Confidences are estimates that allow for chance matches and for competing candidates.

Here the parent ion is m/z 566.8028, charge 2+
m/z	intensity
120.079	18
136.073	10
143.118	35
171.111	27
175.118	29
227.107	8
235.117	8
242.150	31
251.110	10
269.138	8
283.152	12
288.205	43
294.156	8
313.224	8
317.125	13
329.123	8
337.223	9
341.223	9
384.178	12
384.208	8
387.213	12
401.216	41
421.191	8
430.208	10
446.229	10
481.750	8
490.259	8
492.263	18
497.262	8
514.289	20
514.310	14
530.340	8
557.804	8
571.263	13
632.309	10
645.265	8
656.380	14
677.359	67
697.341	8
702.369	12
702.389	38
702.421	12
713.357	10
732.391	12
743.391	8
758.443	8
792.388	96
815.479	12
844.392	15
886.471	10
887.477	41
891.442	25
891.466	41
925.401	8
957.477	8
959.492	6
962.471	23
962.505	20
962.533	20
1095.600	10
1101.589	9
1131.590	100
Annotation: y1 +R (175.118), y3 +PE (401.216), y4 +L (514.289), y5 +Y (677.359), y6 +D (792.388), y7 +V (891.466), y7^2 (446.229), y8 +A (962.505), y8^2 (481.750), b2 +GI (171.111), b3 +A (242.150), b4 +V (341.223), b7 +DYL (732.391), a2 (143.118), a4 (313.224), prec-18^2 (557.804)
Rank 1: GIAVDYLPER
Assignment confidence: secure, 99%
Mods: none
Chemical formula: C51H81N13O16
Bond coverage: 7 of 9
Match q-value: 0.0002
Source protein: Prolyl 4-hydroxylase subunit alpha-1 (P4ha1, Q60715)
Location: 277-286
Observed mass: 1131.591 Da
Order not fixed by the main ion series: G1-I2, P8-E9

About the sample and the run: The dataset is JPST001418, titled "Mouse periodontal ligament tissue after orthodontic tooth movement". Species of origin: Mus musculus. PFA-fixed, EDTA-decalcified cryosections, laser microdissection; SDS extraction, in-gel trypsin digestion; nanoLC C18 40-min gradient on TripleTOF 5600+, data-dependent acquisition, triplicate injections; Mascot search, spectral counting. Conditions of this sample: strain: C57BL/6J; material: periodontal ligament, distal side (tension); treatment: orthodontic tooth movement (Ni-Ti coil spring, 25 gf); time: 14 days. The enzyme used for digestion was trypsin. Instrument used: TripleTOF 5600.